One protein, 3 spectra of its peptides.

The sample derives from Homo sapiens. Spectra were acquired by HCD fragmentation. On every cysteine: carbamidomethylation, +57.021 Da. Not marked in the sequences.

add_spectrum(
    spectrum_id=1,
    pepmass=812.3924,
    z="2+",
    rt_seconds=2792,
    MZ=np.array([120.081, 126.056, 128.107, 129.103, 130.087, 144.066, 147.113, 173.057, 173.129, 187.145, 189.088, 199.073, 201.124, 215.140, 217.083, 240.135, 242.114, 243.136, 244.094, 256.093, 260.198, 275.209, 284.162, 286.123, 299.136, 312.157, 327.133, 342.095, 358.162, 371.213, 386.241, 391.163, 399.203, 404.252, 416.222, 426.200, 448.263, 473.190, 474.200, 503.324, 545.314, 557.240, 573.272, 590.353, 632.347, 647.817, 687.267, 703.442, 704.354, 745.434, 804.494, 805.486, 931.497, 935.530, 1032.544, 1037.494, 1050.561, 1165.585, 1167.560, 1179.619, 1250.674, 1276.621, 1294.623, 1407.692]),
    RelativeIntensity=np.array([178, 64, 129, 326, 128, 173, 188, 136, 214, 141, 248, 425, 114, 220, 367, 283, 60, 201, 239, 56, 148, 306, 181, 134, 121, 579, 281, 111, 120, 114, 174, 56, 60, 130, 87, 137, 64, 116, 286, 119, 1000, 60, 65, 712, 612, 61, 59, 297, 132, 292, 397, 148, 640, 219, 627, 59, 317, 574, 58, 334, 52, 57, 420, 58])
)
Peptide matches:
  DTLEDDMTISVEKK [99%]
Ion assignments:
129.103 → y1-18
130.087 → y1-17
147.113 → y1
173.129 → int IS-28
187.145 → int TL-28
189.088 → a2
199.073 → b2-18
201.124 → int IS
215.140 → int TL
217.083 → b2
243.136 → int LE
275.209 → y2
312.157 → b3-18
358.162 → int LED
386.241 → y3-18
404.252 → y3
473.190 → int LEDD
503.324 → y4
590.353 → y5
647.817 → y11^2
703.442 → y6
704.354 → y12^2
804.494 → y7
935.530 → y8
1032.544 → y9-18
1050.561 → y9
1165.585 → y10
1276.621 → y11-18
1294.623 → y11
1407.692 → y12

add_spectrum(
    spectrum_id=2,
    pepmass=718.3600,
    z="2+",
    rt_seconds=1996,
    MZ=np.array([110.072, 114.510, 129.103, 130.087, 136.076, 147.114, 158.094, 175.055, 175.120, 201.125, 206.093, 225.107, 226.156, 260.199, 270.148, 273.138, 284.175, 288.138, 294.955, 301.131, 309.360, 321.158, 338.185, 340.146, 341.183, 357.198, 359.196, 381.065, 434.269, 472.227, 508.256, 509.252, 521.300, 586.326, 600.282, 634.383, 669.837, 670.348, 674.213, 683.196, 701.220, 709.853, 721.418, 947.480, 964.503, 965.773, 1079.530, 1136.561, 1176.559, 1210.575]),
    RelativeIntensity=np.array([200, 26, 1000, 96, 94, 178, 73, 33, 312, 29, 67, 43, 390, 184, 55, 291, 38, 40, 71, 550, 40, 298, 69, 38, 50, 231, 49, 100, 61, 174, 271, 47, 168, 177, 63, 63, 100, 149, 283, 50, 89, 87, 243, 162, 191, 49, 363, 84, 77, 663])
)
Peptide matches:
  PKMDQDSLSSSLK [99%]
Ion assignments:
129.103 → y1-18
130.087 → y1-17
147.114 → y1
201.125 → int SL
226.156 → b2
260.199 → y2
357.198 → b3
434.269 → y4
472.227 → b4
521.300 → y5
600.282 → b5
634.383 → y6
669.837 → y12^2
709.853 → parent-17^2
721.418 → y7
947.480 → y9-17
964.503 → y9
1079.530 → y10
1210.575 → y11

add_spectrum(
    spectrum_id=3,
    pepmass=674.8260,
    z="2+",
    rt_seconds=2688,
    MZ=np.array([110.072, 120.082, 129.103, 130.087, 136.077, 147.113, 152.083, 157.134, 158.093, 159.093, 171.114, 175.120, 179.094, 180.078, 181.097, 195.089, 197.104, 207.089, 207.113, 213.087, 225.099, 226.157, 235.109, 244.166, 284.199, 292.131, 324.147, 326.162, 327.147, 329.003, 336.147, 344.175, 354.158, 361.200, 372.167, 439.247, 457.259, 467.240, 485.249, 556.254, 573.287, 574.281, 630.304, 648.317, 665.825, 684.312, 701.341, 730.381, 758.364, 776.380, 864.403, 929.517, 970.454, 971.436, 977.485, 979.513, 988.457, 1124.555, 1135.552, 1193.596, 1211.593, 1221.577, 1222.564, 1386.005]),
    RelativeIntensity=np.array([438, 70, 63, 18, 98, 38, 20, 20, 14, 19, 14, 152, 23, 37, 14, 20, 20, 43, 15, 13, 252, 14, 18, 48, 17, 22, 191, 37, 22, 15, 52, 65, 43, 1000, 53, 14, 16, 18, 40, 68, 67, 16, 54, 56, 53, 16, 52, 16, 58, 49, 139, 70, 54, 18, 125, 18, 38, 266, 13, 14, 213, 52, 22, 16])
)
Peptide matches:
  HSFLYQPDWR [99%]
Ion assignments:
110.072 → H immonium
120.082 → F immonium
136.077 → Y immonium
158.093 → y1-17
159.093 → W immonium
175.120 → y1
197.104 → a2
207.089 → b2-18
207.113 → int SF-28
213.087 → int PD
225.099 → b2
235.109 → int SF
292.131 → int YQ
344.175 → a3
354.158 → b3-18
361.200 → y2
372.167 → b3
457.259 → a4
467.240 → b4-18
485.249 → b4
556.254 → y4-17
573.287 → y4
630.304 → b5-18
648.317 → b5
665.825 → parent-18^2
684.312 → y5-17
701.341 → y5
758.364 → b6-18
776.380 → b6
864.403 → y6
970.454 → b8-18
971.436 → b8-17
977.485 → y7
988.457 → b8
1124.555 → y8
1211.593 → y9

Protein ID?
Squalene synthase (FDFT1, P37268).

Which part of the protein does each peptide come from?
PKMDQDSLSSSLK (29-41), DTLEDDMTISVEKK (80-93), HSFLYQPDWR (101-110).

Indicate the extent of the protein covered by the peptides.
37 of 417 residues (9%).